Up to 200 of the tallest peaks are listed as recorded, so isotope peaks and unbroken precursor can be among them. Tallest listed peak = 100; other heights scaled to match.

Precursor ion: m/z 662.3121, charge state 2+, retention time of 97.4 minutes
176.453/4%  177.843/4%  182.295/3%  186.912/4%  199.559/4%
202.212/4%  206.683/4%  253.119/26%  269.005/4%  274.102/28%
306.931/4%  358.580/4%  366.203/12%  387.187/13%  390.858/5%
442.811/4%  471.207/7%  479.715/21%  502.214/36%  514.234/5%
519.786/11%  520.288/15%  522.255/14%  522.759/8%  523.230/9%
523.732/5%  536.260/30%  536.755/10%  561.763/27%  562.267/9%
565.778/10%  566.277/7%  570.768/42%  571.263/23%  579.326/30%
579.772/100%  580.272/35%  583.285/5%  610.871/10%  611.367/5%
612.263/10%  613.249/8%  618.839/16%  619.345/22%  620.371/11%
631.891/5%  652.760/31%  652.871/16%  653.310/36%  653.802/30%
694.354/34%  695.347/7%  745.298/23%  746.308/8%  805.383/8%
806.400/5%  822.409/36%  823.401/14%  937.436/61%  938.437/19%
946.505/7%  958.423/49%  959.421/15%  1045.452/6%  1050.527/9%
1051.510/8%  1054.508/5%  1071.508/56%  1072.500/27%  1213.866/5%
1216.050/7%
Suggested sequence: TGDLDQDGRISF
Chance of being right: 99%
Chemical formula: C55H86N16O22
Calculated mass: 1322.6103 Da
Mass error: -0.5 ppm
Share of listed intensity explained: 66%
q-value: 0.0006
Protein match: Plastin-2 (LCP1, P13796)
Position in protein: 60-71
Order not shown by the fragments: T1-G2, G8-R9
Ions assigned: b11++ = 579.772, y8 = 937.436, b10 = 1071.508, b9 = 958.423, b11-H2O++ = 570.768, b5 = 502.214, precursor-H2O++ = 653.310, y7 = 822.409, b11++ M+1 = 580.272, y6 = 694.354, precursor-NH3++ = 653.802, b10++ = 536.260, y5 = 579.326, b3 = 274.102, y2 = 253.119, b7 = 745.298, b9++ = 479.715, y8 M+1 = 938.437, b9 M+1 = 959.421, b4 = 387.187, y3 = 366.203, b6-H2O = 612.263, y9 = 1050.527, y7-NH3 = 805.383, b7 M+1 = 746.308, b6-NH3 = 613.249, b9-NH3++ = 471.207, y10++ = 583.285

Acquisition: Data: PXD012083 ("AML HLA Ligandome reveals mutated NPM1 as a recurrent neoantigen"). This one is from Homo sapiens. Cell lysis, HLA class I capture with W6/32 or HLA-DR capture with L243 on Protein A Sepharose, acetic acid elution, MWCO filtration, C18 StageTip desalting; nanoLC-MS/MS on in-house C18 columns, Orbitrap Elite (patients) or Fusion Lumos (cell lines). Recorded for this sample: material: peripheral blood mononuclear cells; clinical group: acute myeloid leukemia; extract: HLA-bound peptides (immunoprecipitation). No enzymatic digestion preceded the measurement of these peptides. These are CID spectra.